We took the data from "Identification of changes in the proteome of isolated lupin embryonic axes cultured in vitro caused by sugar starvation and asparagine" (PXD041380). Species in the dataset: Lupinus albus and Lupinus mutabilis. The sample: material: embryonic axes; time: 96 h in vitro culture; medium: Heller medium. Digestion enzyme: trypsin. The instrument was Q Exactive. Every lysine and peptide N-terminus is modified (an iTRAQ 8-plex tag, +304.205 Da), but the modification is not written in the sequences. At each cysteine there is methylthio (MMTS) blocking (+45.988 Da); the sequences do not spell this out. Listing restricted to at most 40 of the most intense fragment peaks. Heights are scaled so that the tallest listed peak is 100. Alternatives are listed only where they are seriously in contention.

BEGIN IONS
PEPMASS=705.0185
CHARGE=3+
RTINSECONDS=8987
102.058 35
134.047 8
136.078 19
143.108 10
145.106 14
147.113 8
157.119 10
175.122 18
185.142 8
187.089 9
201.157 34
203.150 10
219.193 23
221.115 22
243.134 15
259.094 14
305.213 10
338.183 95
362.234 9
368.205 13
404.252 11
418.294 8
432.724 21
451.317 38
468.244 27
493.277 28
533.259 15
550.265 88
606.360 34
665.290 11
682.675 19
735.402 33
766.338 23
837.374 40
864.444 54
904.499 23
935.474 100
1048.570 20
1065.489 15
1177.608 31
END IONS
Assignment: GMIEEALEVATDPDYR (99%)
Modifications: only the fixed ones; Monoisotopic mass: 2112.0352 Da; Precursor mass error: -0.7 ppm; Intensity explained: 64%; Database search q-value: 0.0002; Order not fixed by the main ion series: P13-D14
Fragment annotation:
y1 +R: 175.122
y2 +Y: 338.183
y4 +PD: 550.265
y5 +D: 665.290
y6 +T: 766.338
y7 +A: 837.374
y9 +EV: 1065.489
b1 +G: 362.234
b2 +M: 493.277
b3 +I: 606.360
b4 +E: 735.402
b5 +E: 864.444
b6 +A: 935.474
b7 +L: 1048.570
b8 +E: 1177.608
int. IE: 243.134
int. EE: 259.094
Y immonium: 136.078
intact tag: 305.213